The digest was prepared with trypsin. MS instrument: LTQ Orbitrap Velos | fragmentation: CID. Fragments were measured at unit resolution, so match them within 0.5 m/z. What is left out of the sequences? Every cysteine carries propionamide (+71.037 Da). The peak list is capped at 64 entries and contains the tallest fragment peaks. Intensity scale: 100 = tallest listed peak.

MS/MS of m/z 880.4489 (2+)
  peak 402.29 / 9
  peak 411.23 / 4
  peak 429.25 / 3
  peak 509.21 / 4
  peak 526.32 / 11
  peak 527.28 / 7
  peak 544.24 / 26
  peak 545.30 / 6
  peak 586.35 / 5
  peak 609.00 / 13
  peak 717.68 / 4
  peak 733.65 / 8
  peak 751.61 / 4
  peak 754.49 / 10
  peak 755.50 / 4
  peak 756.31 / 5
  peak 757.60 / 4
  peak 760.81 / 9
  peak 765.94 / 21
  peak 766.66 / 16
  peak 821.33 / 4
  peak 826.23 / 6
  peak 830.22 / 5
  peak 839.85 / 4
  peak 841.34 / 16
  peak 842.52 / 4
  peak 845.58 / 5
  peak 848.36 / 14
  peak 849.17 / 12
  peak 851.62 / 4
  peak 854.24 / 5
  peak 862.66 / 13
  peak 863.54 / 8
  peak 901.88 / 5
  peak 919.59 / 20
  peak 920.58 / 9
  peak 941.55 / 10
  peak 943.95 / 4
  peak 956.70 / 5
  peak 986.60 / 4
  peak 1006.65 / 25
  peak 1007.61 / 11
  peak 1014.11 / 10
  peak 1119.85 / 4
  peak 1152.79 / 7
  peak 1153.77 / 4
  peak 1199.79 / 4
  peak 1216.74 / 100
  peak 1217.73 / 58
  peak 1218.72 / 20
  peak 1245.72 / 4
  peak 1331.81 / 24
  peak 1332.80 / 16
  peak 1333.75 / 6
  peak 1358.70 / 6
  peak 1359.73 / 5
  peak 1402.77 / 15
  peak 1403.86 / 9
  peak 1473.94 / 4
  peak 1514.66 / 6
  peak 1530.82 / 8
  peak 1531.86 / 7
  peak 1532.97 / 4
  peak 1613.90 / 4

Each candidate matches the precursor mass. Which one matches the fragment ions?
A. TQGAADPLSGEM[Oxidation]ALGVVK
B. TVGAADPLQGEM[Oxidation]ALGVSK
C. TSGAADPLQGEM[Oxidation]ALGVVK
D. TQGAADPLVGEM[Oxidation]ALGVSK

TQGAADPLSGEM[Oxidation]ALGVVK, candidate A. Count the b and y ions that match: 23 for A, 4 for B, 12 for C and 14 for D.

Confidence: firm
Fragment matches: y4+ = 402.29 | b5-H2O+ = 411.23 | b5+ = 429.25 | b6-H2O+ = 526.32 | b6+ = 544.24 | b6+ isotope = 545.30 | y6+ = 586.35 | y12++ = 609.00 | y7+ = 733.65 | b8+ = 754.49 | b8+ isotope = 755.50 | y16++ = 765.94 | y17++ = 830.22 | y8-NH3+ = 845.58 | y8+ = 862.66 | y8+ isotope = 863.54 | y9+ = 919.59 | y9+ isotope = 920.58 | y10+ = 1006.65 | y10+ isotope = 1007.61 | y12-NH3+ = 1199.79 | y12+ = 1216.74 | y12+ isotope = 1217.73 | b13+ = 1245.72 | y13+ = 1331.81 | y13+ isotope = 1332.80 | b14+ = 1358.70 | b14+ isotope = 1359.73 | y14+ = 1402.77 | y14+ isotope = 1403.86 | y15+ = 1473.94 | b16+ = 1514.66 | y16+ = 1530.82 | y16+ isotope = 1531.86 | b17+ = 1613.90